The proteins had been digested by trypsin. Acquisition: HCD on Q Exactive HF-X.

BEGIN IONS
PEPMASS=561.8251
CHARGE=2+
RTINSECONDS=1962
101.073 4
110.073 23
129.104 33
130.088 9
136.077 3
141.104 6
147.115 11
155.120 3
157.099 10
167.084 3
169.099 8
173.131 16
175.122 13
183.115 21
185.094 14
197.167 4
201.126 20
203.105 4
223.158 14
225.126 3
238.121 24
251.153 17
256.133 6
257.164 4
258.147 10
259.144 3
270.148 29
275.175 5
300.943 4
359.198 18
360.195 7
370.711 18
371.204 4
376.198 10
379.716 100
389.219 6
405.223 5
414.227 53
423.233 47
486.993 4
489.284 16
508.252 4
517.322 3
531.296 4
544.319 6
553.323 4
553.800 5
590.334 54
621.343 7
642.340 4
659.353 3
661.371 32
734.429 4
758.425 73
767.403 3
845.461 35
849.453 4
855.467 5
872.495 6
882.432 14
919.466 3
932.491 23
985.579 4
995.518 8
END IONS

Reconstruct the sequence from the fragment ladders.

The precursor is at m/z 561.8251, its charge is 2+, and its neutral mass is 1121.636 Da.

We read the y series from the C-terminus, starting from water plus a proton (19.018):
y1 147.115: +128.097 = K
y2 275.175: +128.060 = Q
y3 389.219: +114.044 = N
y? 872.495: +483.276 = residues not identified by this step
y? 985.579: +113.084 = L/I
The last y ion falls 137.06 short of MH+, which corresponds to H

The b series goes from the N-terminus, and its starting value is a proton (1.007):
b2 251.153: +250.146 = a gap that fits H + L/I (order open)
b? 621.343: +370.190 = residues not identified by this step
b? 734.429: +113.086 = L/I
Difference between MH+ less water and the last b ion: 370.20 = residues not identified by this step

These singly charged ions give only part of the sequence: HL[gap 370.190]LNQK. Any L could be I.

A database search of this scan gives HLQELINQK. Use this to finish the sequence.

370.190 Da is QEL, whose residues add up to 370.185.
Whole peptide: calculated 1121.619 Da, measured 1121.636.

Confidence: firm, 99%
Marked peaks: 147.12 -> y1 +K, 275.18 -> y2 +Q, 389.22 -> y3 +N, 872.50 -> y7, 985.58 -> y8 +L, 251.15 -> b2 +HL, 621.34 -> b5 +QEL, 734.43 -> b6 +I, 129.10 -> y1-18, 130.09 -> y1-17, 257.16 -> y2-18, 258.15 -> y2-17, 855.47 -> y7-17, 223.16 -> a2, 101.07 -> imm Q, 110.07 -> imm H